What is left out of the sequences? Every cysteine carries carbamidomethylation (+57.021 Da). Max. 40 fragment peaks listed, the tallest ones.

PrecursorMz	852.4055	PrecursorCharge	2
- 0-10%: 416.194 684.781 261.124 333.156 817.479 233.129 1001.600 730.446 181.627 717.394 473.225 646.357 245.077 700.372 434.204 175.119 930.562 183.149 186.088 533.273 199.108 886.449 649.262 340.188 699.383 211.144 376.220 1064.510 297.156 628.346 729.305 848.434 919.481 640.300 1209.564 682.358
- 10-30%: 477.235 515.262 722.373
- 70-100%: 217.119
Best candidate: NAFTVLAMTDYPYPT
How sure: 99%
Formula: C79H114N16O24S
Monoisotopic mass: 1702.7913 Da
Mass error: +3.0 ppm
Intensity explained: 67%
Specificity: one end was not made by the enzyme
Fragment assignments:
y(2): 217.119
y(4): 477.235
y(5): 640.300
b(2): 186.088
b(3): 333.156
b(4): 434.204
b(5): 533.273
b(6): 646.357
b(7): 717.394
b(8): 848.434
b(10): 1064.510
y(2)-H2O: 199.108
b(4)-H2O: 416.194
b(5)-H2O: 515.262
b(6)-H2O: 628.346
b(7)-H2O: 699.383
b(7)-NH3: 700.372
b(11)-H2O: 1209.564
int. YP-CO: 233.129
int. YP: 261.124

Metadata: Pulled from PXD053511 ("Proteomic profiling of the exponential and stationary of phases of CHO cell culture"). Organism of origin: Cricetulus griseus. Protease used: trypsin. The instrument in this experiment was Orbitrap Eclipse; ions were fragmented by HCD.